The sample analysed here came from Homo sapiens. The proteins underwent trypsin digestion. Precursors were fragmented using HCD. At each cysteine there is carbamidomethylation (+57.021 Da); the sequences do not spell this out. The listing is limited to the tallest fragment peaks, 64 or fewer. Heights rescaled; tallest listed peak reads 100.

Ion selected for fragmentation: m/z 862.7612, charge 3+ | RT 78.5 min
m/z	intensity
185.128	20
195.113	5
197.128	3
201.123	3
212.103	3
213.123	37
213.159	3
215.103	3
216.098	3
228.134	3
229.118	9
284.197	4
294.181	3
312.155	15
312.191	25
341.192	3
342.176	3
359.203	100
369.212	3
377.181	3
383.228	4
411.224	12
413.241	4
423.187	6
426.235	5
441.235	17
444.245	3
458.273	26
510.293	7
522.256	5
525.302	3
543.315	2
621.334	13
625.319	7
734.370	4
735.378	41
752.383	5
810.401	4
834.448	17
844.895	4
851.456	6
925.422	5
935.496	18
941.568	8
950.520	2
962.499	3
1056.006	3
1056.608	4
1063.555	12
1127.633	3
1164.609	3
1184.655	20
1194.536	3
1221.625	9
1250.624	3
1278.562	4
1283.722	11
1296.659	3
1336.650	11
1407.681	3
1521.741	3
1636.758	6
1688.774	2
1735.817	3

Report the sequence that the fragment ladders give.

Precursor m/z 862.7612 at 3+ works out to 2585.262 Da neutral mass.

y ladder, starting at 19.018 for water plus a proton, read from the C-terminus:
y 359.203: +340.185 = a gap, not read here
y 458.273: +99.070 = V
y 621.334: +163.061 = Y
y 735.378: +114.044 = N
y 834.448: +99.070 = V
y 935.496: +101.048 = T
y 1063.555: +128.059 = Q
y 1164.609: +101.054 = T
y 1221.625: +57.016 = G
y 1336.650: +115.025 = D
y 1407.681: +71.031 = A
y 1521.741: +114.060 = N
y 1636.758: +115.017 = D
y 1735.817: +99.059 = V
Gap from the last y ion to MH+: 850.45 = a gap, not read here

Here is the b series, read from the N-terminus and starting from a proton (1.007):
b 213.123: +212.116 = a gap, not read here
b 312.191: +99.068 = V
b 441.235: +129.044 = E
b 752.383: +311.148 = a gap, not read here
b 851.456: +99.073 = V
b 950.520: +99.064 = V
b 1250.624: +300.104 = a gap (could be H + Y, or N + W, in either order)

Combined: [212.116 Da]VE[311.148 Da]VVDNADGTQTVNYV[340.185 Da]. These steps give only the mass of each gap.

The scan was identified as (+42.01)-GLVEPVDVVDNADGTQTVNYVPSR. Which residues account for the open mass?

Gap 212.116 -> (+42.01)-GL (212.116)
Gap 311.148 -> PVD (311.148)
Gap 340.185 -> PSR (340.186)
Whole peptide: calculated 2585.261 Da, measured 2585.262.

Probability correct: 99%
Peak assignments: a2 = 185.128, b2-H2O = 195.113, internal PV = 197.128, internal TV = 201.123, b2 = 213.123, internal LV = 213.159, internal VD = 215.103, internal VE = 229.118, a3 = 284.197, b3-H2O = 294.181, internal PVD = 312.155, b3 = 312.191, y3-H2O = 341.192, y3-NH3 = 342.176, y3 = 359.203, internal VNY = 377.181, internal PVDV = 411.224, a4 = 413.241, b4 = 441.235, y4 = 458.273, internal PVDVV = 510.293, y5 = 621.334, internal PVDVVD = 625.319, b7-H2O = 734.370, y6 = 735.378, b7 = 752.383, y7 = 834.448, b8 = 851.456, y8 = 935.496, b9 = 950.520, y9 = 1063.555, y10 = 1164.609, y11 = 1221.625, b12 = 1250.624, y12 = 1336.650, y13 = 1407.681, y14 = 1521.741, y15 = 1636.758, y16 = 1735.817